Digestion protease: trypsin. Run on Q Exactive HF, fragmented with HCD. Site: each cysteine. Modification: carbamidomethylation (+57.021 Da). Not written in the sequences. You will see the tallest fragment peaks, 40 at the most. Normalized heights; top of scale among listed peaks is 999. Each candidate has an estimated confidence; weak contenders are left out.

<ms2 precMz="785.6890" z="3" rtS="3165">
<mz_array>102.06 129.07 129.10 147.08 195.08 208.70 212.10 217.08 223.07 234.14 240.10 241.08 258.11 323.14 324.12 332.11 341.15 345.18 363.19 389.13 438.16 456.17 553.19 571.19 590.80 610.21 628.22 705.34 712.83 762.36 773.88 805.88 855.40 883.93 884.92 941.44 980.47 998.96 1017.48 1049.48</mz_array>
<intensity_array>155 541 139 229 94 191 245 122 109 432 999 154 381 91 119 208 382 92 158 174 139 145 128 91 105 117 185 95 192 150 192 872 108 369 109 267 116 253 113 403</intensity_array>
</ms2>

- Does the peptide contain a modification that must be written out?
  Yes, the following: oxidation on M14.

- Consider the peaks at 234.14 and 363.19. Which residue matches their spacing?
  The match is glutamate (E): gap 129.05, residue mass 129.04.

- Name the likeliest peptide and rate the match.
  EQTDDGVSVEDTVM[+15.9949]KENVESK (prob. 99%)

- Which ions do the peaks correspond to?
  102.06 a1; 129.10 y1-H2O; 217.08 int TD; 234.14 y2; 240.10 b2-H2O; 241.08 b2-NH3; 258.11 b2; 332.11 int TDD; 341.15 b3-H2O; 345.18 y3-H2O; 363.19 y3; 389.13 int TDDG; 456.17 b4-H2O; 571.19 b5-H2O; 590.80 y10^2; 628.22 b6-H2O; 705.34 y6; 712.83 y12^2; 762.36 y13^2; 773.88 y14-CH4SO^2; 805.88 y14^2; 883.93 y16^2; 941.44 y17^2; 980.47 y8; 998.96 y18^2; 1017.48 y19-CH4SO^2; 1049.48 y19^2